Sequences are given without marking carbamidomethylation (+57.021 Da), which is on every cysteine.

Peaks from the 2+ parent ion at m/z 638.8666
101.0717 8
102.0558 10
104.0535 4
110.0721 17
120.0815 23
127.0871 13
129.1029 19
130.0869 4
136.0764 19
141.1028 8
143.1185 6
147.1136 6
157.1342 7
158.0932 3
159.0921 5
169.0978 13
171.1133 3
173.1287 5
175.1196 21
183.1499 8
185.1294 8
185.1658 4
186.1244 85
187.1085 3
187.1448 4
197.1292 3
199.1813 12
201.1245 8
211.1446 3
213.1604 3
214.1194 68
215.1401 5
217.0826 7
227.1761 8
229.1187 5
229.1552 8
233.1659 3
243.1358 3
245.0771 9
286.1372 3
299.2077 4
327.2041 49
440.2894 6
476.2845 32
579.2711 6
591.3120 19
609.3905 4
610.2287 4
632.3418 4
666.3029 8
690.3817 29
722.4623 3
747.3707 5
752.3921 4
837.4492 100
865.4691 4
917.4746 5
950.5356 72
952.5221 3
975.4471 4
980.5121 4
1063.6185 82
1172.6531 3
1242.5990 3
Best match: NVLLFVDSITR
Confidence: confident
Modified residues: none | Calculated mass: 1275.7187 Da | Share of listed intensity explained: 71% | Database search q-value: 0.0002 | Source protein: protein-secreting ATPase (HWQ14_14620, A0A7H8UG38) | Species: Enterobacter cloacae | Neutral mass: 1275.719 Da | Stretches of unproven order: N1-V2, S8-T10
Fragment matches: 120.0815 = imm F | 158.0932 = y1-NH3 | 173.1287 = internal SI-CO | 175.1196 = y1 | 185.1658 = internal VL-CO | 186.1244 = a2 | 187.1448 = internal IT-CO | 197.1292 = internal IT-H2O | 199.1813 = internal LL-CO | 201.1245 = internal SI | 213.1604 = internal VL | 214.1194 = b2 | 215.1401 = internal IT | 227.1761 = internal LL | 299.2077 = a3 | 327.2041 = b3 | 440.2894 = b4 | 476.2845 = y4 | 591.3120 = y5 | 690.3817 = y6 | 837.4492 = y7 | 950.5356 = y8 | 1063.6185 = y9

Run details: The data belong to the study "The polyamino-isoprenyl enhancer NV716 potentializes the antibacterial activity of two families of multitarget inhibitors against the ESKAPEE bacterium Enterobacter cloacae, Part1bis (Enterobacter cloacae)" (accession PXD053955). The sample was sourced from Enterobacter cloacae. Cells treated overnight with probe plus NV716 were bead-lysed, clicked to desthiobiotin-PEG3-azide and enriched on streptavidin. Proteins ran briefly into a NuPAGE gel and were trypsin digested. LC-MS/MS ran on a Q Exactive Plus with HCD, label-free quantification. The sample: strain: ATCC 23355; material: cell lysate; extract: streptavidin enrichment of click-labelled proteins. Protease used: trypsin. Run on Q Exactive Plus. The peak lists were processed by MaxQuant, which moves fragments of known charge to their 1+ m/z.